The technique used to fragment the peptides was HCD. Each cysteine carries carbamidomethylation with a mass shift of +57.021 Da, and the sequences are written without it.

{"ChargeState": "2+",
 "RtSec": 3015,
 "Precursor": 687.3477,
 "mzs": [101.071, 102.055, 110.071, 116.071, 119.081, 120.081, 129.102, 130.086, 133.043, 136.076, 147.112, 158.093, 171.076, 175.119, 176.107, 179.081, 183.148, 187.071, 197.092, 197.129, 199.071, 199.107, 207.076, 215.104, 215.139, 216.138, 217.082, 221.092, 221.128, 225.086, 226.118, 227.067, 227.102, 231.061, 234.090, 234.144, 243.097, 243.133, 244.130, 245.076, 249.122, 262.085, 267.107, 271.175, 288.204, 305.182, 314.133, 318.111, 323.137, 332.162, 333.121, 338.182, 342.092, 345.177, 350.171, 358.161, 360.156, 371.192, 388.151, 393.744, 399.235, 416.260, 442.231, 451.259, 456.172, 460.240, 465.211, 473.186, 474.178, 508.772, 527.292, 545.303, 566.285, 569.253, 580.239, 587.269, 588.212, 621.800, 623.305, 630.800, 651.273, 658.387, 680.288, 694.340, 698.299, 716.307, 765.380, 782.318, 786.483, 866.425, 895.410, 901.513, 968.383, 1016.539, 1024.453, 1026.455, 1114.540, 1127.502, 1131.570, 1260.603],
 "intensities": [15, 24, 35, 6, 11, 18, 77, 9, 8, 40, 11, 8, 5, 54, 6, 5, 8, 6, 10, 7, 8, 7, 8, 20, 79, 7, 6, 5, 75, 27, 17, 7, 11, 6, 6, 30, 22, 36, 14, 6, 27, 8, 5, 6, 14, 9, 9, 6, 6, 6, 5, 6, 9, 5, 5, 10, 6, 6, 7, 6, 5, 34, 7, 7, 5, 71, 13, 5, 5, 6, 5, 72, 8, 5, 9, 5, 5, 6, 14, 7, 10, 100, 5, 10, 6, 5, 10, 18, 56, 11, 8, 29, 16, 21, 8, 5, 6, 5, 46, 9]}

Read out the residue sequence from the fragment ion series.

Precursor (2+) at m/z 687.3477: neutral mass 1372.681 Da.

y ladder from the C-terminus, baseline water + proton = 19.018:
y1 175.119: +156.101 = R
y2 288.204: +113.085 = L/I
y3 416.260: +128.056 = Q
y4 545.303: +129.043 = E
y5 658.387: +113.084 = L/I
y6 786.483: +128.096 = K
y7 901.513: +115.030 = D
y8 1016.539: +115.026 = D
y9 1131.570: +115.031 = D
y10 1260.603: +129.033 = E
How far from the last y ion to MH+? 113.09 = L/I

Series: b; read from: N-terminus; start: a proton (1.007):
b2 243.133: +242.126 = perhaps E + L/I, or K + N (order unknown)
b3 358.161: +115.028 = D
b4 473.186: +115.025 = D
b5 588.212: +115.026 = D
b6 716.307: +128.095 = K

Matched peptide: LEDDDKLEQIR. Calculated mass: 1372.683 Da. Telling L from I takes more than these masses.

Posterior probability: 99%
Fragment ions: [(658.387, "y5"), (215.139, "a2"), (545.303, "y4"), (786.483, "y6"), (175.119, "y1"), (1131.570, "y9"), (243.133, "b2"), (416.260, "y3"), (901.513, "y7"), (102.055, "immonium E"), (1016.539, "y8"), (101.071, "immonium Q"), (244.130, "DK internal"), (288.204, "y2"), (358.161, "b3"), (1260.603, "y10"), (158.093, "y1-NH3"), (566.285, "y9 2+"), (227.067, "ED-H2O internal"), (630.800, "y10 2+"), (451.259, "y7 2+"), (698.299, "b6-H2O"), (621.800, "y10-H2O 2+"), (231.061, "DD internal"), (245.076, "ED internal"), (508.772, "y8 2+"), (217.082, "ED-CO internal"), (393.744, "y6 2+"), (271.175, "y2-NH3"), (371.192, "LEQ internal"), (1114.540, "y9-NH3"), (588.212, "b5"), (399.235, "y3-NH3"), (716.307, "b6"), (473.186, "b4"), (527.292, "y4-H2O")]